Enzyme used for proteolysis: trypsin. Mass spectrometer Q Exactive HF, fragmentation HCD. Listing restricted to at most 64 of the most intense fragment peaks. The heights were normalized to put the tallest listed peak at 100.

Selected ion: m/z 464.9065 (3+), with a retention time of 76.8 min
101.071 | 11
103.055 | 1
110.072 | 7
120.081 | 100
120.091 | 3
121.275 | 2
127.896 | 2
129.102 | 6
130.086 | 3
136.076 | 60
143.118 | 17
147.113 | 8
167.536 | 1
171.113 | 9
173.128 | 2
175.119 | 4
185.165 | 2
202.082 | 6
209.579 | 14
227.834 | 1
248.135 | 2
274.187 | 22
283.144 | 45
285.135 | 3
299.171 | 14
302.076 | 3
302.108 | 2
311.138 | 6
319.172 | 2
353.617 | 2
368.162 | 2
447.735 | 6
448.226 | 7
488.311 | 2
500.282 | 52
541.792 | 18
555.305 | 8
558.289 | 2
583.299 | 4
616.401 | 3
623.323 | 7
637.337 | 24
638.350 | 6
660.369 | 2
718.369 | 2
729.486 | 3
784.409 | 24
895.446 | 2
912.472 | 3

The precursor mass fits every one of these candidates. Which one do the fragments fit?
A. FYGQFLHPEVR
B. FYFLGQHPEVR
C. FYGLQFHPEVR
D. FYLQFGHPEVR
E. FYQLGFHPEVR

C (FYGLQFHPEVR). Matched b and y ion counts: 9 for A, 8 for B, 11 for C, 8 for D and 9 for E.

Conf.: very strong
Assignments: 175.119 = y1 | 274.187 = y2 | 500.282 = y4 | 637.337 = y5 | 319.172 = y5^2 | 784.409 = y6 | 912.472 = y7 | 541.792 = y9^2 | 623.323 = y10^2 | 311.138 = b2 | 368.162 = b3 | 895.446 = y7-NH3 | 447.735 = y7-H2O^2 | 448.226 = y7-NH3^2 | 283.144 = a2 | 143.118 = internal GL-CO | 171.113 = internal GL | 285.135 = internal FH | 299.171 = internal GLQ | 101.071 = Q immonium | 110.072 = H immonium | 120.081 = F immonium | 136.076 = Y immonium